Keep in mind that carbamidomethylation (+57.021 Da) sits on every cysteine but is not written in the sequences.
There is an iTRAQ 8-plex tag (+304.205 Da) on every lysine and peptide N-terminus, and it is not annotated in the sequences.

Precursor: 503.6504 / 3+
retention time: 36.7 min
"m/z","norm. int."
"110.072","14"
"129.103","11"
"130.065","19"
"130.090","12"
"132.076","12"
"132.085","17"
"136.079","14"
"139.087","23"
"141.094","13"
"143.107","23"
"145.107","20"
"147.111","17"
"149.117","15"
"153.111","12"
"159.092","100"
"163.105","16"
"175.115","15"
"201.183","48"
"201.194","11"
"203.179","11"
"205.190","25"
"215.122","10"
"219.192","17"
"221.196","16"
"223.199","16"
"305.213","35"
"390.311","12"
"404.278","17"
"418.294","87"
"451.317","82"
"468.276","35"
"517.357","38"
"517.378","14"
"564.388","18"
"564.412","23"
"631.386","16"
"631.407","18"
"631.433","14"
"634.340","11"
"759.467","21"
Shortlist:
#1 LVNQWIK [0.98]
Molecular formula: C57[13C]14H117N17[15N]2O16
Theoretical neutral mass: 1507.9336 Da
Mass error: -2.8 ppm
Matched intensity: 43%
From protein: DNA mismatch repair protein (MSH2, A0ABI7X5L3)
Taxon: Felis catus
Order taken from the database: none
Assigned peaks:
mz,ion
159.092,imm(W)
305.213,intact tag
418.294,b1
451.317,y1
517.357,b2
564.412,y2
631.407,b3
759.467,b4

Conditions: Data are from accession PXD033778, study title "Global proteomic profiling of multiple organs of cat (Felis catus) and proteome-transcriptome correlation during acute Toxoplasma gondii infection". Organism(s): Felis catus. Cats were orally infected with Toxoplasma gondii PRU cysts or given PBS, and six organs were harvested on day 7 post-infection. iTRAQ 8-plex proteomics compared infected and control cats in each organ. Proteins were subjected to digestion with trypsin. The peptides were measured on TripleTOF 5600.